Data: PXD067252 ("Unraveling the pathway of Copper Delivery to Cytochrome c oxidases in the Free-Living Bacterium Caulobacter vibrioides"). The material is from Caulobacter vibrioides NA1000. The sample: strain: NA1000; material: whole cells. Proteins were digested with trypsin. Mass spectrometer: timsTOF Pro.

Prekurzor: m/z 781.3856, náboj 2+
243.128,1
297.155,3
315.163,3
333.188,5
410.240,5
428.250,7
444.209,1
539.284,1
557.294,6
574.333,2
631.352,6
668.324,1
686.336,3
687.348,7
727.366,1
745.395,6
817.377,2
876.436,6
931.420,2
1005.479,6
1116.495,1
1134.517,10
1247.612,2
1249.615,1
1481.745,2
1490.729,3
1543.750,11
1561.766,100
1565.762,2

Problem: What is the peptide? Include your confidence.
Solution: ADKLEEMNGQISAR
P(correct): 99%
Next best: -

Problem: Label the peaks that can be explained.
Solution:
mz,ion
297.16,b3-18
315.16,b3
333.19,y3
410.24,b4-18
428.25,b4
539.28,b5-18
557.29,b5
574.33,y5
631.35,y6
668.32,b6-18
686.34,b6
745.40,y7
817.38,b7
876.44,y8
931.42,b8
1005.48,y9
1116.50,b10
1134.52,y10
1247.61,y11
1490.73,y13
1561.77,p

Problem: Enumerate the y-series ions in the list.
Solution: y3, y5, y6, y7, y8, y9, y10, y11 and y13.

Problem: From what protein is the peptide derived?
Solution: Intermediate filament-like cell shape determinant creS (creS, A0A0H3CD98), residues 294 to 307.

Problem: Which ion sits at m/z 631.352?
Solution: For m/z 631.352, the assignment is y6: the last 6 residues (GQISAR), charge 1+.